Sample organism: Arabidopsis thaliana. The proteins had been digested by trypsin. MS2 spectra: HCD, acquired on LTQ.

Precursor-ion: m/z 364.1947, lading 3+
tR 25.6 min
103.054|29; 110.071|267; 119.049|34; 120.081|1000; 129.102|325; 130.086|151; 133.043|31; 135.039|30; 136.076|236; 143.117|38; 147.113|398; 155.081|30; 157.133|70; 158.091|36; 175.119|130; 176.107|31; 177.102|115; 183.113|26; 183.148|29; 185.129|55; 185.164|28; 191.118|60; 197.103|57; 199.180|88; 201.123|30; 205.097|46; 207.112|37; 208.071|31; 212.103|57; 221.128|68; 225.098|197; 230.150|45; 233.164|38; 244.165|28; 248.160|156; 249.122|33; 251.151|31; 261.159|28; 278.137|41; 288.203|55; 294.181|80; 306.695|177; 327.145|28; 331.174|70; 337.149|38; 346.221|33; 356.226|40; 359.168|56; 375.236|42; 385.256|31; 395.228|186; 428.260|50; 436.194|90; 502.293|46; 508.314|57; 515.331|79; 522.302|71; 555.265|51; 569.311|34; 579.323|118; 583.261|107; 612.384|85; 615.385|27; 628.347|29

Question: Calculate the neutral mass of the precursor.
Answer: That works out to 1089.562 Da: (m/z − 1.00728) × 3.

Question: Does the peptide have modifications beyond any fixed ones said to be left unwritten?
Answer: The answer is no.

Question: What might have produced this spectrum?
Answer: SHPGGFLFTK, probability 0.99

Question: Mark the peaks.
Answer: 110.071 (imm. H) | 120.081 (imm. F) | 129.102 (y1-H2O) | 130.086 (y1-NH3) | 147.113 (y1) | 155.081 (internal PG) | 177.102 (internal GF-CO) | 197.103 (a2) | 205.097 (internal GF) | 212.103 (internal PGG) | 221.128 (internal FT-CO) | 225.098 (b2) | 230.150 (y2-H2O) | 233.164 (internal FL-CO) | 248.160 (y2) | 249.122 (internal FT) | 261.159 (internal FL) | 359.168 (internal PGGF) | 395.228 (y3) | 436.194 (b5) | 508.314 (y4) | 555.265 (a6) | 583.261 (b6)

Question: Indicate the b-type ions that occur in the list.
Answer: b2, b5 and b6.

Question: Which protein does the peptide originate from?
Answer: (thale cress) hypothetical protein (AT9943_LOCUS170, A0A7G2DS10), residues 735 to 744; it is shared, with other genes numbering 7.

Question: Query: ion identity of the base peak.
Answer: Peak at m/z 120.081, assigned imm. F: the immonium ion of phenylalanine.